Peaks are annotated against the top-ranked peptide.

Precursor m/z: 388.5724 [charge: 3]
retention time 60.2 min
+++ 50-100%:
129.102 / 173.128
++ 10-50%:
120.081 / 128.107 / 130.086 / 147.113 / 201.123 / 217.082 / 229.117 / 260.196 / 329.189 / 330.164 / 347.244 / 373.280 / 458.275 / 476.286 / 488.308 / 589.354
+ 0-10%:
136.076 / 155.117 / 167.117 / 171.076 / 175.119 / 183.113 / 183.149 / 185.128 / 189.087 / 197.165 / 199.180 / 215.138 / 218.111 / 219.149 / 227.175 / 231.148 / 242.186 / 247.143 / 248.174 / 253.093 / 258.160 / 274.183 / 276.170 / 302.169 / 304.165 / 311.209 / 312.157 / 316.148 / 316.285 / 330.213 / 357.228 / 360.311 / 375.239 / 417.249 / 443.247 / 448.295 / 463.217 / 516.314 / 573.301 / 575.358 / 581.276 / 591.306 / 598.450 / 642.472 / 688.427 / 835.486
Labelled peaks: y1 +K (147.113) | y2 +L (260.196) | y3 +L (373.280) | y4 +D (488.308) | y5 +T (589.354) | y6 +V (688.427) | y7 +F (835.486) | b2 +SI (201.123) | b4 +KF (476.286) | b5 +V (575.358) | y1-18 (129.102) | y1-17 (130.086) | y2-18 (242.186) | b2-18 (183.113) | b3-18 (311.209) | b4-18 (458.275) | a2 (173.128) | int TD-28 (189.087) | int LL-28 (199.180) | int TD (217.082) | int FV-28 (219.149) | int LL (227.175) | int DL (229.117) | int FV (247.143) | int KF-28 (248.174) | int KF (276.170) | int TDL-18 (312.157) | int VTD (316.148) | int TDL (330.164) | int KFV (375.239) | int TDLL (443.247) | int FVTD (463.217) | immonium F (120.081)
Shortlist:
* SIKFVTDLLK, very strong
Calculated monoisotopic mass: 1162.6962 Da
Precursor error: -0.7 ppm
Intensity explained: 79%
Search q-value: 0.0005
Order not shown by the fragments: S1-I2

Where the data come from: The protease used was trypsin. The spectra come from Q Exactive, and fragmentation was by HCD.